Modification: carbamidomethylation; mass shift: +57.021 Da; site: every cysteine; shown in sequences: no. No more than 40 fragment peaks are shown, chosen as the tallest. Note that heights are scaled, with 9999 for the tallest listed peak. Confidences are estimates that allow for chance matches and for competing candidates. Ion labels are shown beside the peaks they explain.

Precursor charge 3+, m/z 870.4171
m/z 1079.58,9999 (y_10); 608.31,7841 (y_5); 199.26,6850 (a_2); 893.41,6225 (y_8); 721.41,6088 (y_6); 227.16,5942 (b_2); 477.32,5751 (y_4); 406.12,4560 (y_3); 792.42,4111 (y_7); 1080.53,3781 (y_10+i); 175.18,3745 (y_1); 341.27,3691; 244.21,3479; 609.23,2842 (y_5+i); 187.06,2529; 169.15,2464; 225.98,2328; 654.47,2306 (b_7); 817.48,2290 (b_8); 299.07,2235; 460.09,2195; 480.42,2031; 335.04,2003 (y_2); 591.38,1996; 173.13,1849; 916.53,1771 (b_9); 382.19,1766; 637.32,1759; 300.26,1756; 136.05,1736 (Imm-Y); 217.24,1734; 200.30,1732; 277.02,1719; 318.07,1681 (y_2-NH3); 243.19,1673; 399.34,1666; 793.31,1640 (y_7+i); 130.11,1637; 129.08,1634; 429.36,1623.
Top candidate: LLLEGGAYVNEGDAQGETALMAACR
Posterior probability: 0.99
Modifications: only the fixed ones | Chemical formula: C109H177N31O39S2 | Mass error: +1.3 ppm | Share of listed intensity explained: 65% | Cleavages seen: 13 of 24 | Source protein: Ankyrin repeat domain-containing protein 34A (Ankrd34a, Q5BJT1) | Location: 23-47 | Observed mass: 2608.229 Da

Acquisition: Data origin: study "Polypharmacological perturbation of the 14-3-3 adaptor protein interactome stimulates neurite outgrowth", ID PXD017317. Source organism: Rattus norvegicus. Sample details: material: cortical neuron lysate; time: 7 days in vitro; extract: GST-14-3-3 epsilon pull-down. The sample was digested using trypsin. Mass spectrometer: Orbitrap Fusion. The fragment scans are low resolution (about ±0.5 m/z).